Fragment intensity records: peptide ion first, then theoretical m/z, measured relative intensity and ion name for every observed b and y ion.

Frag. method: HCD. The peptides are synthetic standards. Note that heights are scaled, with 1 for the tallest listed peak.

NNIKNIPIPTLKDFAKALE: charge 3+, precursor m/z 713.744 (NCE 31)
148.060;0.170 [y1]  229.093;0.740 [b2]  261.145;0.300 [y2]  332.182;0.060 [y3]  342.177;0.400 [b3]
349.203;0.080 [b6²⁺]  397.730;0.570 [b7²⁺]  454.272;0.060 [b8²⁺]  460.277;0.110 [y4]  461.256;0.110 [y8²⁺]
470.272;0.050 [b4]  502.798;0.020 [b9²⁺]  517.798;0.050 [y9²⁺]  531.314;0.130 [y5]  553.322;0.030 [b10²⁺]
568.322;0.050 [y10²⁺]  584.315;0.220 [b5]  616.848;1.000 [y11²⁺]  673.390;0.040 [y12²⁺]  678.382;0.110 [y6]
697.399;0.990 [b6]  721.916;0.290 [y13²⁺]  731.425;0.070 [b13²⁺]  778.458;0.060 [y14²⁺]  793.409;0.270 [y7]
835.480;0.080 [y15²⁺]  840.478;0.060 [b15²⁺]  899.527;0.300 [y16²⁺]  904.525;0.130 [b16²⁺]  907.536;0.590 [b8]
921.504;0.250 [y8]  940.044;0.120 [b17²⁺]  956.069;0.030 [y17²⁺]  996.586;0.050 [b18²⁺]  1034.588;0.060 [y9]
1105.636;0.050 [b10]  1135.636;0.080 [y10]  1232.688;0.470 [y11]  1442.825;0.070 [y13]

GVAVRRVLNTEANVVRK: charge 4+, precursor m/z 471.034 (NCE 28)
147.113;0.060 [y1]  157.097;0.040 [b2]  201.645;0.050 [y3²⁺]  228.134;0.010 [b3]  251.179;0.140 [y4²⁺]
303.214;0.100 [y2]  308.200;0.120 [y5²⁺]  320.206;0.010 [b6²⁺]  343.719;0.170 [y6²⁺]  356.221;0.020 [b10³⁺]
399.235;0.030 [b11³⁺]  402.282;0.720 [y3]  422.914;0.010 [b12³⁺]  426.282;0.020 [b8²⁺]  458.764;0.020 [y8²⁺]
483.304;0.230 [b5]  493.951;0.010 [b14³⁺]  501.351;0.330 [y4]  533.828;0.560 [b10²⁺]  579.008;0.050 [b16³⁺]
598.349;1.000 [b11²⁺]  615.394;0.260 [y5]  633.867;0.500 [b12²⁺]  686.431;0.120 [y6]  690.889;0.640 [b13²⁺]
740.423;0.030 [b14²⁺]

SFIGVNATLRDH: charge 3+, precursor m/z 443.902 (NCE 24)
156.077;0.060 [y1]  235.108;0.450 [b2]  271.104;0.020 [y2]  348.192;0.040 [b3]  356.690;0.010 [y6²⁺]
413.712;0.190 [y7²⁺]  427.205;0.030 [y3]  463.246;0.120 [y8²⁺]  491.757;0.910 [y9²⁺]  540.289;0.090 [y4]
548.299;1.000 [y10²⁺]  621.833;0.020 [y11²⁺]  641.337;0.090 [y5]  712.374;0.050 [y6]  826.417;0.080 [y7]
982.506;0.020 [y9]

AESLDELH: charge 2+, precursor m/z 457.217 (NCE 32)
156.077;1.000 [y1]  201.087;0.530 [b2]  269.161;0.330 [y2]  288.119;0.060 [b3]  313.661;0.020 [y5²⁺]
398.203;0.130 [y3]  401.203;0.010 [b4]  513.230;0.430 [y4]  626.314;0.150 [y5]  713.346;0.570 [y6]
842.389;0.030 [y7]

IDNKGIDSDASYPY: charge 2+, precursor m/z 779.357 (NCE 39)
182.081;0.030 [y1]  229.118;0.040 [b2]  279.134;1.000 [y2]  343.161;0.020 [b3]  442.197;0.020 [y3]
471.256;0.020 [b4]  528.278;0.060 [b5]  641.362;0.030 [b6]  756.389;0.020 [b7]  958.448;0.010 [b9]